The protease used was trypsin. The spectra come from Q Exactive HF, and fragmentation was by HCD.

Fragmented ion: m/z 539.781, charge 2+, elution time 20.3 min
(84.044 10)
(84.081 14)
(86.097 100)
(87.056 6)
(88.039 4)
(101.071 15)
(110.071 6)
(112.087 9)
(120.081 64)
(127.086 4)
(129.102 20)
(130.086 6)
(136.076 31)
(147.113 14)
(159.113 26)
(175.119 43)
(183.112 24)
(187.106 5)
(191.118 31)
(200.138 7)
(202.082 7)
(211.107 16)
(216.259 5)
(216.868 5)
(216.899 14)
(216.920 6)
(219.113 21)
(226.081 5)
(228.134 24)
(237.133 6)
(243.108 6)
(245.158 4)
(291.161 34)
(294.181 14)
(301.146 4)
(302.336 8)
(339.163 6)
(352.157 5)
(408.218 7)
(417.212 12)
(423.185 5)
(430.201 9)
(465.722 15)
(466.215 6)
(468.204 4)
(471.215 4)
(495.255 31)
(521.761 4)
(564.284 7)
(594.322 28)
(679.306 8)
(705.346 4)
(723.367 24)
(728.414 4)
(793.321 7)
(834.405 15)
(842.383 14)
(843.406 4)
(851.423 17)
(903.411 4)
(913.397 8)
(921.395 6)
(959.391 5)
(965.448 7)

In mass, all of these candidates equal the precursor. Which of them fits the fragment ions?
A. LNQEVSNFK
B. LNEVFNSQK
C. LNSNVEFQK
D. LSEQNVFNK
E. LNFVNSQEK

It is A, LNQEVSNFK. Series b and y, matched ions: 7 for A, 3 for B, 3 for C, 2 for D and 3 for E.

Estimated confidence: 0.99
Explained peaks:
147.113 → y1
294.181 → y2
495.255 → y4
594.322 → y5
723.367 → y6
851.423 → y7
228.134 → b2
129.102 → y1-H2O
130.086 → y1-NH3
834.405 → y7-NH3
417.212 → y7-H2O^2
211.107 → b2-NH3
339.163 → b3-NH3
468.204 → b4-NH3
200.138 → a2
159.113 → internal VS-CO
187.106 → internal VS
202.082 → internal SN
243.108 → internal NQ
84.044 → imm(E-H2O)
84.081 → imm(K-NH3)
86.097 → imm(L/I)
87.056 → imm(N)
101.071 → imm(Q)
120.081 → imm(F)